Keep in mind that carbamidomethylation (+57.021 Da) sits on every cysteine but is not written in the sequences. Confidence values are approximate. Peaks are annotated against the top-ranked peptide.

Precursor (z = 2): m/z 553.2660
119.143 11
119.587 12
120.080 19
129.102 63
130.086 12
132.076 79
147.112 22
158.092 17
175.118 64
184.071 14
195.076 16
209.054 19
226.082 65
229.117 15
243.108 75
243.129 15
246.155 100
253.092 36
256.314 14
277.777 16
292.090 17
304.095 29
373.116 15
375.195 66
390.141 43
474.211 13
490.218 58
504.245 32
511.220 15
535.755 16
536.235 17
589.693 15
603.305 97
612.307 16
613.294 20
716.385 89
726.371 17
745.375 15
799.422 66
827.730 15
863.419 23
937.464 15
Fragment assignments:
- 158.09: y1-NH3+
- 175.12: y1+
- 226.08: b2-NH3+
- 229.12: LD internal
- 243.11: b2+
- 246.16: y2+
- 373.12: b3-NH3+
- 375.20: y3+
- 390.14: b3+
- 490.22: y4+
- 603.31: y5+
- 716.39: y6+
- 799.42: y7-CH4SO+
- 863.42: y7+
Assignment: NQM(+15.99)ILDEAR
Assignment confidence: 99%
Elemental formula: C44H76N14O17S | Calculated mass: 1104.5234 Da | Precursor mass error: -5.3 ppm | Matched intensity: 57%

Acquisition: The origin of the sample is Saccharomycopsis capsularis. Proteolysis: trypsin. Instrument: Q Exactive, HCD.